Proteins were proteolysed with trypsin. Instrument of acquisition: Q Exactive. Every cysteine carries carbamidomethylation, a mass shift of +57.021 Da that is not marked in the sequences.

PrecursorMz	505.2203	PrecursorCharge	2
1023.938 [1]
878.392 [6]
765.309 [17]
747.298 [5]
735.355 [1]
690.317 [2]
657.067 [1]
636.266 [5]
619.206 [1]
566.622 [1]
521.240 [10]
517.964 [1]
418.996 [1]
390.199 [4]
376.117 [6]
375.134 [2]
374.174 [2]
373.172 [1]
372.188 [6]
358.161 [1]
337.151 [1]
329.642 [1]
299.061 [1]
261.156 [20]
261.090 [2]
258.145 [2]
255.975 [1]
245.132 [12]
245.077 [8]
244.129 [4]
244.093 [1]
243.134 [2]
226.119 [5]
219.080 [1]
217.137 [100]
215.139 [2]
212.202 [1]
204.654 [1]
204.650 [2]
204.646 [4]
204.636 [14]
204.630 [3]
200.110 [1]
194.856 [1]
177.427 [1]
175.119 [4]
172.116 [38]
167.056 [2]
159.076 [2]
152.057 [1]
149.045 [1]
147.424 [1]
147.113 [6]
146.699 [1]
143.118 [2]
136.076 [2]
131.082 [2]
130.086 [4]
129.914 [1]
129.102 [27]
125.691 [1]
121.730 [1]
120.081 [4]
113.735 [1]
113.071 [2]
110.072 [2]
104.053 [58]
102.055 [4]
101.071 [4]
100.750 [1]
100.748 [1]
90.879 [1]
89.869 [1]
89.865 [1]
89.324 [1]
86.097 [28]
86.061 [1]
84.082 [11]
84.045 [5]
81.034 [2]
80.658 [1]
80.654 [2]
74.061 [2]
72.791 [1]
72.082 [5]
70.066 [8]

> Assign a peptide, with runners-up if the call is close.
MIEDMENK 0.99

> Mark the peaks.
147.11 is y1, 261.16 is y2, 390.20 is y3, 521.24 is y4, 636.27 is y5, 765.31 is y6, 878.39 is y7, 245.13 is b2, 374.17 is b3, 129.10 is y1-H2O, 130.09 is y1-NH3, 244.13 is y2-NH3, 372.19 is y3-H2O, 373.17 is y3-NH3, 747.30 is y6-H2O, 217.14 is a2, 215.14 is internal IE-CO, 243.13 is internal IE, 244.09 is internal EN, 245.08 is internal ED, 261.09 is internal ME, 358.16 is internal IED, 375.13 is internal MEN, 376.12 is internal EDM, 84.05 is Imm-E-H2O, 84.08 is Imm-K-NH3, 86.10 is Imm-L/I, 102.06 is Imm-E, 104.05 is Imm-M

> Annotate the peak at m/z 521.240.
m/z 521.240 is y4: the last 4 residues (MENK), charge 1+.

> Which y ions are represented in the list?
y1, y2, y3, y4, y5, y6 and y7.